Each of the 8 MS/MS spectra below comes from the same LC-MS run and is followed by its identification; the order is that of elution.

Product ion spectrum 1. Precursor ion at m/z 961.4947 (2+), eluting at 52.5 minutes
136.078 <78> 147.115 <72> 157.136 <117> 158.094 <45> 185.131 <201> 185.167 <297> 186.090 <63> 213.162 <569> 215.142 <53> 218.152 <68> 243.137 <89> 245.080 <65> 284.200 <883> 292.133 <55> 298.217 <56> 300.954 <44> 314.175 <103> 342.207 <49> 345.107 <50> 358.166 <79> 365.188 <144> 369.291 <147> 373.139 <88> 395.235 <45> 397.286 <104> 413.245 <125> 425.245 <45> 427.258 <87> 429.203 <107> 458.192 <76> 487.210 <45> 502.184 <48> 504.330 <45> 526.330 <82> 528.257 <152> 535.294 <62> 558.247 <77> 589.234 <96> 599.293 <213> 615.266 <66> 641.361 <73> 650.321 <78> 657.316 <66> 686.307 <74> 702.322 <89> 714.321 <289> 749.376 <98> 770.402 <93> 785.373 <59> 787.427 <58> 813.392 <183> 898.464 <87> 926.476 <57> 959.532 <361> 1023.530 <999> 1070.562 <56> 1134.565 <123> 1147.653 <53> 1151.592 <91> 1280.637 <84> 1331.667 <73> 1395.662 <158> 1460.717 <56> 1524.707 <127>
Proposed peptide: VLALEDEQPIVDAYM(ox)AK isolated at M+1 - almost certain
Mods: oxidation on M15
Theoretical neutral mass: 1919.9550 Da
Peak annotations: [(147.115, "y1"), (218.152, "y2"), (365.188, "y3"), (528.257, "y4"), (599.293, "y5"), (714.321, "y6"), (813.392, "y7"), (926.476, "y8"), (1023.530, "y9"), (1151.592, "y10"), (1280.637, "y11"), (1395.662, "y12"), (1524.707, "y13"), (213.162, "b2"), (284.200, "b3"), (397.286, "b4"), (526.330, "b5"), (641.361, "b6"), (770.402, "b7"), (898.464, "b8"), (535.294, "y5-CH4SO"), (650.321, "y6-CH4SO"), (959.532, "y9-CH4SO"), (1134.565, "y10-NH3"), (1331.667, "y12-CH4SO"), (1460.717, "y13-CH4SO"), (185.167, "a2"), (369.291, "a4"), (157.136, "int LA-CO"), (185.131, "int LA"), (215.142, "int LE-CO"), (243.137, "int LE"), (245.080, "int ED"), (298.217, "int LAL"), (314.175, "int ALE"), (358.166, "int LED"), (373.139, "int DEQ"), (425.245, "int PIVD"), (427.258, "int LALE"), (429.203, "int ALED"), (487.210, "int LEDE"), (502.184, "int EDEQ"), (136.078, "Y immonium")]

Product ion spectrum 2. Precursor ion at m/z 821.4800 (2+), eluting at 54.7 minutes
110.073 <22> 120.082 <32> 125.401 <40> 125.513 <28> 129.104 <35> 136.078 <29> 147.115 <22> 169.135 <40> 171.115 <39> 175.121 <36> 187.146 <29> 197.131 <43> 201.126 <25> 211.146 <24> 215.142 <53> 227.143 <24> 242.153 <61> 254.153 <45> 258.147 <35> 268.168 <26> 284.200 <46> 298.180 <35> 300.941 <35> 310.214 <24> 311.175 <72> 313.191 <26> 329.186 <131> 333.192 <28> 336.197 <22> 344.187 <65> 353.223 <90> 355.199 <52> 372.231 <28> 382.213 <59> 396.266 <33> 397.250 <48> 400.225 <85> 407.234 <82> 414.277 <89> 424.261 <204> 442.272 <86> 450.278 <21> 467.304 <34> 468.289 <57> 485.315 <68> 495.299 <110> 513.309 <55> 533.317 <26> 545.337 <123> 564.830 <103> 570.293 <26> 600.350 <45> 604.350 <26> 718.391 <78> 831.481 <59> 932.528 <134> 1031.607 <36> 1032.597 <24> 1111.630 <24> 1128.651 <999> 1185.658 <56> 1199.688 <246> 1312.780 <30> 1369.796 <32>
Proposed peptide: ASLGLAPVTLNASLSAR isolated at M+1 - almost certain
Mods: none
Theoretical neutral mass: 1639.9257 Da
Protein match: LysM peptidoglycan-binding domain-containing protein (C122C_0532, A0A9Q3SY70)
Peak annotations: [(175.121, "y1"), (333.192, "y3"), (533.317, "y5"), (604.350, "y6"), (718.391, "y7"), (831.481, "y8"), (932.528, "y9"), (1031.607, "y10"), (1128.651, "y11"), (564.830, "y11++"), (1199.688, "y12"), (600.350, "y12++"), (1312.780, "y13"), (1369.796, "y14"), (329.186, "b4"), (442.272, "b5"), (513.309, "b6"), (407.234, "y8-H2O++"), (1111.630, "y11-NH3"), (254.153, "b3-H2O"), (311.175, "b4-H2O"), (424.261, "b5-H2O"), (495.299, "b6-H2O"), (414.277, "a5"), (485.315, "a6"), (169.135, "int PV-CO"), (171.115, "int LG"), (187.146, "int TL-CO"), (197.131, "int PV"), (201.126, "int SL"), (215.142, "int TL"), (242.153, "int GLA"), (258.147, "int SLG"), (268.168, "int APV"), (284.200, "int LGL"), (298.180, "int PVT"), (400.225, "int TLNA")]

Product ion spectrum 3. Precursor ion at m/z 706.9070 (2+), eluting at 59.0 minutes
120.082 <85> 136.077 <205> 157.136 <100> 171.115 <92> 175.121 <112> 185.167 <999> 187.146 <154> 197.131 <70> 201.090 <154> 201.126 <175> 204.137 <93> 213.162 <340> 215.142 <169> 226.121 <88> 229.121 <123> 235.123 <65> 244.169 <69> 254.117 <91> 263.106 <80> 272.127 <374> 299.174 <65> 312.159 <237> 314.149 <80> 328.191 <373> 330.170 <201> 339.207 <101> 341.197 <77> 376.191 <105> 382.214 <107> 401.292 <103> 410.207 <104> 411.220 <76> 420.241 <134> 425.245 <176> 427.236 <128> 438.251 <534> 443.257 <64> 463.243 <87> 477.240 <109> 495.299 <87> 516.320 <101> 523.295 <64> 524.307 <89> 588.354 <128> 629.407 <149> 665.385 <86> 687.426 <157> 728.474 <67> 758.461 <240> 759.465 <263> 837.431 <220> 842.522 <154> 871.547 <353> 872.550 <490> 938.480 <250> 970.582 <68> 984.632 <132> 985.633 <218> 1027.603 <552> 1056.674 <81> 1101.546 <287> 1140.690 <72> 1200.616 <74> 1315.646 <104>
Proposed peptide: EAAIGQNVIDLLR isolated at M+1 - almost certain
Mods: none
Theoretical neutral mass: 1410.7831 Da
Protein match: histidine kinase (walK, A0A9Q3XUI6)
Peak annotations: [(175.121, "y1"), (401.292, "y3"), (516.320, "y4"), (629.407, "y5"), (728.474, "y6"), (842.522, "y7"), (970.582, "y8"), (1027.603, "y9"), (1140.690, "y10"), (201.090, "b2"), (272.127, "b3"), (254.117, "b3-H2O")]

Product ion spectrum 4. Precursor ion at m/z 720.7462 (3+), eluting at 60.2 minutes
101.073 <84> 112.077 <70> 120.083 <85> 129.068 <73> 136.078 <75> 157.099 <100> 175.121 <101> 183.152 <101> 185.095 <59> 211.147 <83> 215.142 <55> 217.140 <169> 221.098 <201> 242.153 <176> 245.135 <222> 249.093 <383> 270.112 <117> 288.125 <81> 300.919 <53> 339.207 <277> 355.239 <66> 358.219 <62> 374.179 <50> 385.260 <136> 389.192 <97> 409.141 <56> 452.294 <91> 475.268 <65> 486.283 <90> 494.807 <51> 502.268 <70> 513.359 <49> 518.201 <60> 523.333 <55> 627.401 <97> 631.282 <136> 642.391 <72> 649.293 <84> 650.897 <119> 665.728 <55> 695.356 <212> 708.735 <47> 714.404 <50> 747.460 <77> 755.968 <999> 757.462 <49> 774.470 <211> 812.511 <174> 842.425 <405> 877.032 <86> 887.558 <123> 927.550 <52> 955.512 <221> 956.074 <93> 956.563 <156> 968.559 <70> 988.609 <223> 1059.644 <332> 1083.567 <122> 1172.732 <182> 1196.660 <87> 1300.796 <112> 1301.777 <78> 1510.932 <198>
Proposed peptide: M(ox)TGTEIPIQIATLFNKPIR isolated at M+1 - almost certain
Mods: oxidation on M1
Theoretical neutral mass: 2158.1820 Da
Protein match: Threonine synthase (C122C_0619, A0ABM9V187)
Peak annotations: [(175.121, "y1"), (385.260, "y3"), (513.359, "y4"), (627.401, "y5"), (774.470, "y6"), (887.558, "y7"), (988.609, "y8"), (494.807, "y8++"), (1059.644, "y9"), (1172.732, "y10"), (1300.796, "y11"), (650.897, "y11++"), (1510.932, "y13"), (755.968, "y13++"), (812.511, "y14++"), (877.032, "y15++"), (927.550, "y16++"), (956.074, "y17++"), (249.093, "b2"), (649.293, "b6"), (642.391, "y11-NH3++"), (747.460, "y13-NH3++"), (185.095, "b2-CH4SO"), (518.201, "b5-H2O"), (631.282, "b6-H2O"), (221.098, "a2"), (714.404, "parent-H2O+++"), (183.152, "int IP-CO"), (211.147, "int IP"), (215.142, "int TL"), (242.153, "int IQ"), (270.112, "int GTE-H2O"), (288.125, "int GTE"), (339.207, "int PIQ"), (355.239, "int IQI"), (452.294, "int IPIQ"), (523.333, "int PIQIA"), (101.073, "Q immonium"), (120.083, "F immonium")]

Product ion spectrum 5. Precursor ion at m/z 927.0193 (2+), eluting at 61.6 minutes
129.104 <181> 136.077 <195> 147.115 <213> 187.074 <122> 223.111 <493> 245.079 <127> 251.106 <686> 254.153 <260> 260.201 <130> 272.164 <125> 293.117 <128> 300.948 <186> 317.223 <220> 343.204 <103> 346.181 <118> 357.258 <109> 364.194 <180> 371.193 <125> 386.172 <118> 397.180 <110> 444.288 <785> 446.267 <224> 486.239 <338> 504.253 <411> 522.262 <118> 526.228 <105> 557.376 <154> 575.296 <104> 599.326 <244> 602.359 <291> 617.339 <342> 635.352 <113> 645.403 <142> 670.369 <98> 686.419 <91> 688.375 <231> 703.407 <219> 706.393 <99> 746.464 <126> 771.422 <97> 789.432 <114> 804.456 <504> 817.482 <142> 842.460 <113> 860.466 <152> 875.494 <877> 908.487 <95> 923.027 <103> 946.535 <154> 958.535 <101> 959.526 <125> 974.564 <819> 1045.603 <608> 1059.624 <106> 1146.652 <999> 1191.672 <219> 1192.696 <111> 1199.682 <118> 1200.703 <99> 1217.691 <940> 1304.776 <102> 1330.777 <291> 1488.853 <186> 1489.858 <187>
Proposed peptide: SYLGTLATAVATTGVEGLK isolated at M+1 - almost certain
Mods: none
Theoretical neutral mass: 1850.9989 Da
Peak annotations: [(147.115, "y1"), (260.201, "y2"), (317.223, "y3"), (446.267, "y4"), (602.359, "y6"), (703.407, "y7"), (804.456, "y8"), (875.494, "y9"), (974.564, "y10"), (1045.603, "y11"), (1146.652, "y12"), (1217.691, "y13"), (1330.777, "y14"), (1488.853, "y16"), (251.106, "b2"), (364.194, "b3"), (522.262, "b5"), (635.352, "b6"), (706.393, "b7"), (129.104, "y1-H2O"), (1199.682, "y13-H2O"), (346.181, "b3-H2O"), (504.253, "b5-H2O"), (617.339, "b6-H2O"), (688.375, "b7-H2O"), (789.432, "b8-H2O"), (860.466, "b9-H2O"), (959.526, "b10-H2O"), (223.111, "a2"), (187.074, "int EG"), (254.153, "int LGT-H2O"), (272.164, "int LGT"), (343.204, "int GTLA"), (136.077, "Y immonium"), (1489.858, "y16 iso1")]

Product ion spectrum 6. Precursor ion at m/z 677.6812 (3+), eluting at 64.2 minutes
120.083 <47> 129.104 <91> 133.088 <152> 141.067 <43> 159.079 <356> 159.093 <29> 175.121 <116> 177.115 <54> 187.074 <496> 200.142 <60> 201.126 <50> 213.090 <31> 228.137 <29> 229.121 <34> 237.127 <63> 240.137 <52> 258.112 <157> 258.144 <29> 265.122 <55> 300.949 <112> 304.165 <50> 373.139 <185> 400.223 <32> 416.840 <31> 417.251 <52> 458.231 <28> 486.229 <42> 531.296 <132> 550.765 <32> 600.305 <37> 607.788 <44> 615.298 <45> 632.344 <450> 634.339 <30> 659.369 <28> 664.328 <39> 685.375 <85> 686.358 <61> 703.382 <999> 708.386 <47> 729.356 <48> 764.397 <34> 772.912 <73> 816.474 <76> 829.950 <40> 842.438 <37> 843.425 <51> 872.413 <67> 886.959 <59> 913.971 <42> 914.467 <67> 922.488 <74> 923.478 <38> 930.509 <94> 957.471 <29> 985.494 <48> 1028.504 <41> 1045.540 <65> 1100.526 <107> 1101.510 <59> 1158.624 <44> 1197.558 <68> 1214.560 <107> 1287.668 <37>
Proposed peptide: DAADIEKELDNIATNLER isolated at M+1 - almost certain
Mods: none
Theoretical neutral mass: 2028.9964 Da
Peak annotations: [(175.121, "y1"), (304.165, "y2"), (417.251, "y3"), (531.296, "y4"), (632.344, "y5"), (703.382, "y6"), (816.474, "y7"), (930.509, "y8"), (1045.540, "y9"), (1158.624, "y10"), (1287.668, "y11"), (708.386, "y12++"), (772.912, "y13++"), (886.959, "y15++"), (922.488, "y16++"), (187.074, "b2"), (258.112, "b3"), (373.139, "b4"), (486.229, "b5"), (872.413, "b8"), (985.494, "b9"), (1100.526, "b10"), (550.765, "b10++"), (1214.560, "b11"), (607.788, "b11++"), (664.328, "b12++"), (400.223, "y3-NH3"), (685.375, "y6-H2O"), (686.358, "y6-NH3"), (1028.504, "y9-NH3"), (764.397, "y13-NH3++"), (913.971, "y16-NH3++"), (159.079, "a2"), (458.231, "a5"), (200.142, "int NI-CO"), (201.126, "int DI-CO"), (228.137, "int NI"), (229.121, "int DI"), (914.467, "y16-NH3++ iso1")]

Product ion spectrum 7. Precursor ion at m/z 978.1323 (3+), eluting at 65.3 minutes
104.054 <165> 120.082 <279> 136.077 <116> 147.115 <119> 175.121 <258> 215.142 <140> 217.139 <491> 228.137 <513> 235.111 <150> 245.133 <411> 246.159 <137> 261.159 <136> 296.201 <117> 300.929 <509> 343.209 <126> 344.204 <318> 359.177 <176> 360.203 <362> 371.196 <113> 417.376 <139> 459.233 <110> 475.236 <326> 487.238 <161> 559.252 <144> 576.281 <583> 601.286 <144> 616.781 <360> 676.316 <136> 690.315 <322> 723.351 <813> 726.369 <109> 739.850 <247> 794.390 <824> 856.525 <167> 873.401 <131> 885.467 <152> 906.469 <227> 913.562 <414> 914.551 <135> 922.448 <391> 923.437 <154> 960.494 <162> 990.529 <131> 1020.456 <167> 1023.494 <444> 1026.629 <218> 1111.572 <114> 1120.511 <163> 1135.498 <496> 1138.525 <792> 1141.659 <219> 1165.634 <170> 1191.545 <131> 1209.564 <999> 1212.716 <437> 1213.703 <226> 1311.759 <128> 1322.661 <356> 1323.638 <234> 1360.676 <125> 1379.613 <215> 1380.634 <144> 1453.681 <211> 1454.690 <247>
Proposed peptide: VQMQNSGQFDPFVMIADTQAFTDNAR isolated at M+1 - almost certain
Mods: none
Theoretical neutral mass: 2930.3327 Da
Protein match: Tryptophan--tRNA ligase (trpS, A0A9Q3SX07)
Peak annotations: [(175.121, "y1"), (246.159, "y2"), (360.203, "y3"), (475.236, "y4"), (576.281, "y5"), (723.351, "y6"), (794.390, "y7"), (922.448, "y8"), (1023.494, "y9"), (1138.525, "y10"), (1209.564, "y11"), (1322.661, "y12"), (1453.681, "y13"), (228.137, "b2"), (359.177, "b3"), (487.238, "b4"), (601.286, "b5"), (873.401, "b8"), (1020.456, "b9"), (1135.498, "b10"), (1379.613, "b12"), (559.252, "y5-NH3"), (1120.511, "y10-H2O"), (1191.545, "y11-H2O"), (245.133, "int PF"), (344.204, "int VMI"), (104.054, "M immonium"), (120.082, "F immonium"), (1454.690, "y13 iso1")]

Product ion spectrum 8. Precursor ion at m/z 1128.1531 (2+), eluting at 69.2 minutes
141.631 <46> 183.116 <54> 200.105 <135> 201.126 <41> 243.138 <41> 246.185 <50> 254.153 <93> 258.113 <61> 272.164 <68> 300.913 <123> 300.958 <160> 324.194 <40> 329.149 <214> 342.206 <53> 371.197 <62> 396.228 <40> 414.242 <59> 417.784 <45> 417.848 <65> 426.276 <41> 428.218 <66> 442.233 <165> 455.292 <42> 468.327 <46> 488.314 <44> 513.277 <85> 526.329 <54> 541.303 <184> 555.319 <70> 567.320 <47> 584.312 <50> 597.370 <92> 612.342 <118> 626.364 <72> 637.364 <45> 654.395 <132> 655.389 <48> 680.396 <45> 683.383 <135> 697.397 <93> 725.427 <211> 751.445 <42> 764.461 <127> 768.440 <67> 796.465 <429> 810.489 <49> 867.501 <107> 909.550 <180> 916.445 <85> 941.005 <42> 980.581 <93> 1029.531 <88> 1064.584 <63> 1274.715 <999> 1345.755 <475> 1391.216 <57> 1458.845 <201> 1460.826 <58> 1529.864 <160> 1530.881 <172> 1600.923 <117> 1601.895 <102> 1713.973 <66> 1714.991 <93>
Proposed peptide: AQEIVLAALAPLGQDYLEIVK isolated at M+1 - almost certain
Mods: none
Theoretical neutral mass: 2253.2620 Da
Protein match: Oligopeptidase F (pepF, A0A9Q3XUF3)
Peak annotations: [(246.185, "y2"), (488.314, "y4"), (764.461, "y6"), (1064.584, "y9"), (1274.715, "y11"), (1345.755, "y12"), (1458.845, "y13"), (1529.864, "y14"), (1600.923, "y15"), (1713.973, "y16"), (200.105, "b2"), (329.149, "b3"), (442.233, "b4"), (541.303, "b5"), (654.395, "b6"), (725.427, "b7"), (796.465, "b8"), (909.550, "b9"), (980.581, "b10"), (637.364, "b6-NH3"), (414.242, "a4"), (243.138, "int EI"), (258.113, "int QE"), (324.194, "int EIV-H2O"), (342.206, "int EIV"), (371.197, "int QEI"), (396.228, "int PLGQ"), (455.292, "int EIVL"), (1714.991, "y16 iso1")]

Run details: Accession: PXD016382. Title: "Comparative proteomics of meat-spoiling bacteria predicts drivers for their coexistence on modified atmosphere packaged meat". Sample conditions: material: bacterial cells; medium: meat simulation medium; time: exponential growth phase. The proteins underwent trypsin digestion. Instrument and fragmentation method: Q Exactive HF-X, HCD.